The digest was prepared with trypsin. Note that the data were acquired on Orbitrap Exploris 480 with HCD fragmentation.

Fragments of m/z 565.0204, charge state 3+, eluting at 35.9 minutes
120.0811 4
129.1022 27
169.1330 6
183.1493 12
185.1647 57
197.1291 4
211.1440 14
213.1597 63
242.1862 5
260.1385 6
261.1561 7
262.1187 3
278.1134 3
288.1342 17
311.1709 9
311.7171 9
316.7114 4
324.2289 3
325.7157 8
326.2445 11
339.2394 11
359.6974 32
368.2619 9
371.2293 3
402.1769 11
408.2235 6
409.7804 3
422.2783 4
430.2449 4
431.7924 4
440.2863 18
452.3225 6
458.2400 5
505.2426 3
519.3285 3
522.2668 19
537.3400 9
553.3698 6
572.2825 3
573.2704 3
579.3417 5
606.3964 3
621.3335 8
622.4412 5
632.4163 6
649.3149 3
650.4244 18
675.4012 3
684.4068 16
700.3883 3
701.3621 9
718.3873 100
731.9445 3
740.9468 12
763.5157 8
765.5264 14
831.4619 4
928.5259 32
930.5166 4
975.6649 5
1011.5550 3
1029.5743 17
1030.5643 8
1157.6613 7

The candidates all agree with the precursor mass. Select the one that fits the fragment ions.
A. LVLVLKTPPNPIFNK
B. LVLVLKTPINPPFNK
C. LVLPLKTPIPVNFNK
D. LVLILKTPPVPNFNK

(C)
Matched b and y ions by option: 6 for A, 6 for B, 19 for C and 10 for D.

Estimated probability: 99%
Ions assigned: 120.0811 -> imm(F), 129.1022 -> y_1-H2O, 169.1330 -> int. PV-CO, 183.1493 -> int. LP-CO, 185.1647 -> a_2, 197.1291 -> int. PV, 211.1440 -> int. LP, 213.1597 -> b_2, 242.1862 -> int. LK, 261.1561 -> y_2, 262.1187 -> int. NF, 311.1709 -> y_5^2, 324.2289 -> b_6-NH3^2, 326.2445 -> b_3, 339.2394 -> int. PLK, 359.6974 -> y_6^2, 408.2235 -> y_3, 431.7924 -> b_8^2, 440.2863 -> int. PLKT, 452.3225 -> int. LPLK, 458.2400 -> int. PVNF, 505.2426 -> y_4-NH3, 522.2668 -> y_4, 537.3400 -> int. PLKTP, 572.2825 -> int. PVNFN, 579.3417 -> y_10^2, 621.3335 -> y_5, 650.4244 -> int. PLKTPI, 675.4012 -> y_12-H2O^2, 684.4068 -> y_12^2, 701.3621 -> y_6-NH3, 718.3873 -> y_6, 731.9445 -> y_13-H2O^2, 740.9468 -> y_13^2, 765.5264 -> b_7, 831.4619 -> y_7, 928.5259 -> y_8, 975.6649 -> b_9, 1011.5550 -> y_9-H2O, 1029.5743 -> y_9, 1157.6613 -> y_10